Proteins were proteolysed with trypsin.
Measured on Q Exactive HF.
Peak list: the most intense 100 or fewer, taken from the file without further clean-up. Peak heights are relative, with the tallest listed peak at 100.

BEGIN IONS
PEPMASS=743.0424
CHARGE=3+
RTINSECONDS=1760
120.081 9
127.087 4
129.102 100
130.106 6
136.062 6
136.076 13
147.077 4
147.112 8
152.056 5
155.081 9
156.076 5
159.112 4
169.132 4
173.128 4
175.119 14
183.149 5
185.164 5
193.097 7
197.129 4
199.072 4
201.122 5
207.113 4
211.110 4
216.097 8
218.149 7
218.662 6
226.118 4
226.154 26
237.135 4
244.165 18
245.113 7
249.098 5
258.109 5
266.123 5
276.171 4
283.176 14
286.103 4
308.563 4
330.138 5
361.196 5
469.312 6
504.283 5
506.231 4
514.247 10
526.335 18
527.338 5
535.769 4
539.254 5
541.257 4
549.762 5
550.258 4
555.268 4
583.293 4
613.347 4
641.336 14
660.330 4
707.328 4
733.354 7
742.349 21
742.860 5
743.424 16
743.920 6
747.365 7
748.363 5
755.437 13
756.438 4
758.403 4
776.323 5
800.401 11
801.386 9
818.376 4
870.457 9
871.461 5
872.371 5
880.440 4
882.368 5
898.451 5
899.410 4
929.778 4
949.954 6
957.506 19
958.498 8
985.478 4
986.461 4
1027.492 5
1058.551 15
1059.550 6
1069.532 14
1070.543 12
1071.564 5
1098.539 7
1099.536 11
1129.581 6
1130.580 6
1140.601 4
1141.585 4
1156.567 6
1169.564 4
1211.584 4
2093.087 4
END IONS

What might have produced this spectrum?
KFEVHQEEAATSDTQGPKPK
Reliability: 90%

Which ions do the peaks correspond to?
147.11 y1 +K
244.17 y2 +P
469.31 y4 +PK
526.34 y5 +G
755.44 y7 +TQ
870.46 y8 +D
957.51 y9 +S
1058.55 y10 +T
1129.58 y11 +A
276.17 b2 +KF
504.28 b4 +EV
641.34 b5 +H
898.45 b7 +QE
1027.49 b8 +E
514.25 b8²⁺
1098.54 b9 +A
549.76 b9²⁺
1169.56 b10 +A
129.10 y1-H2O
226.15 y2-H2O
880.44 b7-H2O
541.26 b9-NH3²⁺
613.35 a5
283.18 GPK internal
120.08 F immonium
130.11 y1-H2O iso1
527.34 y5 iso1
756.44 y7 iso1
871.46 y8 iso1
1059.55 y10 iso1
1130.58 y11 iso1

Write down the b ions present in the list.
b2, b4, b5, b7, b8, b9 and b10.